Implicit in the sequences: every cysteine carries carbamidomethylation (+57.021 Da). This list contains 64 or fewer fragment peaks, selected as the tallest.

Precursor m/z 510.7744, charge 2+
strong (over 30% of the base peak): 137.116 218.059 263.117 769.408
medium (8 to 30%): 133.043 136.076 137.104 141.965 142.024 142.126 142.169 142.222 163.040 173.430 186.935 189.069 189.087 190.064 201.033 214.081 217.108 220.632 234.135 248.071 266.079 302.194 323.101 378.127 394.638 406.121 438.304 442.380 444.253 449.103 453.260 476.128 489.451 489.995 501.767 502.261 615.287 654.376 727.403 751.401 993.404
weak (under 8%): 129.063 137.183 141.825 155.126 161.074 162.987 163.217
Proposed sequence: DK(+8)DTDK(+8)FK(+8)
Probability: 0.99
Modifications: a heavy SILAC label on K2, a heavy SILAC label on K6 and a heavy SILAC label on K8 | Theoretical neutral mass: 1019.5350 Da | Share of listed intensity explained: 38% | Bond coverage: 6 of 7 | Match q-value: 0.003 | Measured neutral mass: 1019.534 Da
Labelled peaks:
137.12 → y1-H2O
155.13 → y1
234.14 → b2-H2O
302.19 → y2
438.30 → y3
444.25 → y7-H2O^2+
453.26 → y7^2+
501.77 → precursor-H2O^2+
502.26 → precursor-NH3^2+
654.38 → y5
751.40 → y6-H2O
769.41 → y6

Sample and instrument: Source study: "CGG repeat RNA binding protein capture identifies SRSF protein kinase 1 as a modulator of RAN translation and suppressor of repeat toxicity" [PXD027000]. Sample organism: Homo sapiens. Sample details: strain: HEK293T; material: cells; extract: FLAG pull-down of PP7-tagged RNA. The digest was prepared with trypsin. Spectra were recorded on Orbitrap Fusion using HCD fragmentation.